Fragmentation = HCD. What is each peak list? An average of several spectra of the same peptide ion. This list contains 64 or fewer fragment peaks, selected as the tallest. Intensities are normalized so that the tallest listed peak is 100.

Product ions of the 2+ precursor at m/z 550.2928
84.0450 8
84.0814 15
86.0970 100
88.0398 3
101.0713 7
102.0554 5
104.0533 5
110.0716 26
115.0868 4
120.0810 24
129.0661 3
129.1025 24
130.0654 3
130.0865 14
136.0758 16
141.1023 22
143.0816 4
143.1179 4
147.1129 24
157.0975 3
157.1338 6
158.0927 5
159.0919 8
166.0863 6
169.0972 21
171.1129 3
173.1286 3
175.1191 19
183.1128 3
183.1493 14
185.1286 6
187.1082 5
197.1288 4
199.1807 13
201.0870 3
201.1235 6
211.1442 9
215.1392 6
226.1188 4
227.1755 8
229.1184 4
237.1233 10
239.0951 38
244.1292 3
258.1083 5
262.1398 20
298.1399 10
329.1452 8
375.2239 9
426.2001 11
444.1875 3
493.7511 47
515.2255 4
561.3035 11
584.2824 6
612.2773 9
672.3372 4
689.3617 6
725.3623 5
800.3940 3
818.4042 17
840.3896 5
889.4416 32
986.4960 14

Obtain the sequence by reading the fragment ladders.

The neutral mass calculated from the precursor m/z 550.2928 and charge 2+ is 1098.571 Da.

y series, reading in from the C-terminus, initial value water plus a proton (19.018):
y1 147.1129: +128.0951 = K
y2 262.1398: +115.0269 = D
y3 375.2239: +113.0841 = L/I
y4 561.3035: +186.0796 = W
y5 689.3617: +128.0582 = Q
y6 818.4042: +129.0425 = E
y7 889.4416: +71.0374 = A
y8 986.4960: +97.0544 = P
Delta (MH+ - last y): 113.08 = L/I

Beginning at a proton (1.007), read the b ions from the N-terminus:
b2 211.1442: +210.1369 = perhaps L/I + P (order unknown)
b ion 725.3623: +514.2181 = an unassigned stretch
Delta mass, final b ion to full peptide (MH+ minus water): 356.21 = an unassigned stretch

Match: IPAEQWLDK, calculated mass 1098.571 Da. The masses do not tell L from I, so that choice is not read from the ladders.

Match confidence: 0.99
Ions assigned: 147.1129 is y1 | 262.1398 is y2 | 375.2239 is y3 | 561.3035 is y4 | 689.3617 is y5 | 818.4042 is y6 | 889.4416 is y7 | 986.4960 is y8 | 493.7511 is y8²⁺ | 211.1442 is b2 | 725.3623 is b6 | 129.1025 is y1-H2O | 130.0865 is y1-NH3 | 244.1292 is y2-H2O | 672.3372 is y5-NH3 | 800.3940 is y6-H2O | 183.1493 is a2 | 141.1023 is internal-PA-CO | 169.0972 is internal-PA | 201.0870 is internal-AE | 201.1235 is internal-LD-CO | 229.1184 is internal-LD | 258.1083 is internal-EQ | 298.1399 is internal-PAE | 329.1452 is internal-AEQ | 426.2001 is internal-PAEQ | 444.1875 is internal-EQW | 515.2255 is internal-AEQW | 612.2773 is internal-PAEQW | 84.0450 is immonium E-H2O | 84.0814 is immonium K-NH3 | 86.0970 is immonium L/I | 88.0398 is immonium D | 101.0713 is immonium Q | 102.0554 is immonium E | 159.0919 is immonium W